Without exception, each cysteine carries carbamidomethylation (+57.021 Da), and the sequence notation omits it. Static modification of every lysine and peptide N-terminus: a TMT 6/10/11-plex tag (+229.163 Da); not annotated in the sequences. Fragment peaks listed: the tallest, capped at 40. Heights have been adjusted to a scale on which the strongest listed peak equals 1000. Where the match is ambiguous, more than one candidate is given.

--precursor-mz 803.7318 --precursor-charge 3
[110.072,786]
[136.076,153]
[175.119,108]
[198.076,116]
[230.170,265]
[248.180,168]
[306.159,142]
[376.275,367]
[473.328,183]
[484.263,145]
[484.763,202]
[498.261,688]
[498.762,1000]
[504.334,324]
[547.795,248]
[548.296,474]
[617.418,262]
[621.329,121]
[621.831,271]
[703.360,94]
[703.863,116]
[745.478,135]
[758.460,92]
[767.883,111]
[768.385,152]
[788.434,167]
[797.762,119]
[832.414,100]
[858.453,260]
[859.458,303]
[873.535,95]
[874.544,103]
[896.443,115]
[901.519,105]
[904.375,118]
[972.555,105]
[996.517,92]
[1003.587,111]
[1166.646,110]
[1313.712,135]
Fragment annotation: 175.119 is y1; 306.159 is y2; 904.375 is y7; 788.434 is b5; 901.519 is b6; 972.555 is b7; 110.072 is immonium H; 136.076 is immonium Y; 230.170 is cleaved tag
Possible sequences:
* QITDTIAQEYINHSMEMR | 90%
Modifications: only the fixed ones
Mass error: +2.8 ppm
Explained intensity: 22%
Bonds covered: 6 of 17
Protein: Polysaccharide biosynthesis tyrosine autokinase (E8L03_20185, A0ABX6NK86)
Position in protein: 190-207
Species: Oceanidesulfovibrio marinus
Neutral mass: 2408.174 Da
Order not shown by the fragments: Q1-T5, Q8-I11, N12-E16

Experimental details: Source organism: Oceanidesulfovibrio marinus. The digest was prepared with trypsin. Run on Q Exactive Plus, fragmented with HCD.